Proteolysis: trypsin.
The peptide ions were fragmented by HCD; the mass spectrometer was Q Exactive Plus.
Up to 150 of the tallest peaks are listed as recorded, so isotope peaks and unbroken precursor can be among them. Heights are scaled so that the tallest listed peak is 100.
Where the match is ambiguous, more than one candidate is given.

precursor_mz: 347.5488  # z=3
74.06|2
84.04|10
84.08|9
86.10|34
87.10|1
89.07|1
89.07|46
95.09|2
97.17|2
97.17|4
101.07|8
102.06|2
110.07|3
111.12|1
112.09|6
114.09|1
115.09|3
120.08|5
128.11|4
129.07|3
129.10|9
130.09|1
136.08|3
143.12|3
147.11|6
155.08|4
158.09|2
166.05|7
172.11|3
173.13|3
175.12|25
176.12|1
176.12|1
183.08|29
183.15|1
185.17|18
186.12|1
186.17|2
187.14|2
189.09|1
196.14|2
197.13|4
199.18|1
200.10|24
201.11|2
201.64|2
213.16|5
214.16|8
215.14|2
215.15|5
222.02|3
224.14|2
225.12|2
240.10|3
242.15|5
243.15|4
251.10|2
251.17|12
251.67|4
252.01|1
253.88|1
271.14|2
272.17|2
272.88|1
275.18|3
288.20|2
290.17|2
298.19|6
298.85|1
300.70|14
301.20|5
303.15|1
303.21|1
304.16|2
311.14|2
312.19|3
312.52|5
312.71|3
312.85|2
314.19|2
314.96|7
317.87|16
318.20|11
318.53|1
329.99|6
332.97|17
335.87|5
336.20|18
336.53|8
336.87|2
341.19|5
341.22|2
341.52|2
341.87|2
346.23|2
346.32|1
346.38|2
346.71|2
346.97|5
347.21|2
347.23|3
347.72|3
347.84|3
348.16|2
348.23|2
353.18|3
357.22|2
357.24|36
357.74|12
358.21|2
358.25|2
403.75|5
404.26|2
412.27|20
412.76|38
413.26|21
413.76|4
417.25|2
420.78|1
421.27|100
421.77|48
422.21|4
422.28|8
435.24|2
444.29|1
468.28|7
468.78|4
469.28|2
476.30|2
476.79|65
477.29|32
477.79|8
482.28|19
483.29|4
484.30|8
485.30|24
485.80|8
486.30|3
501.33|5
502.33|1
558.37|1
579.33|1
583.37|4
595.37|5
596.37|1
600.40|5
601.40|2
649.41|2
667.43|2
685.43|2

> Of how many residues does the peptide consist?
It has 9 residues.

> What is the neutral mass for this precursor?
The m/z less the proton mass (1.00728), all multiplied by 3, is 1039.625 Da.

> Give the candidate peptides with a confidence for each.
AQQLVAVRR
Confidence: 99%
Alternative assignments: n/a

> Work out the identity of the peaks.
mz,ion
84.04,Imm-Q-NH3
86.10,Imm-L/I
87.10,Imm-L/I iso1
101.07,Imm-Q
112.09,Imm-R-NH3
158.09,y_1-NH3+
172.11,a_2+
175.12,y_1+
176.12,y_1+ iso1
183.08,b_2-NH3+
185.17,internal LV-CO
186.17,internal LV-CO iso1
200.10,b_2+
201.11,b_2+ iso1
213.16,internal LV
214.16,internal QL-CO
242.15,internal QL
251.17,y_4++
251.67,y_4++ iso1
300.70,y_5++
301.20,y_5++ iso1
311.14,b_3-NH3+
314.19,y_2-NH3+
341.22,internal QLV
341.87,precursor-NH3+++
357.24,y_6++
357.74,y_6++ iso1
358.25,y_6++ iso2
412.76,y_7-NH3++
413.26,y_7-NH3++ iso1
413.76,y_7-NH3++ iso2
421.27,y_7++
421.77,y_7++ iso1
422.28,y_7++ iso2
469.28,internal QQLV
476.79,y_8-NH3++
477.29,y_8-NH3++ iso1
477.79,y_8-NH3++ iso2
484.30,y_4-NH3+
485.30,y_8++
485.80,y_8++ iso1
486.30,y_8++ iso2
501.33,y_4+
502.33,y_4+ iso1
583.37,y_5-NH3+
600.40,y_5+
601.40,y_5+ iso1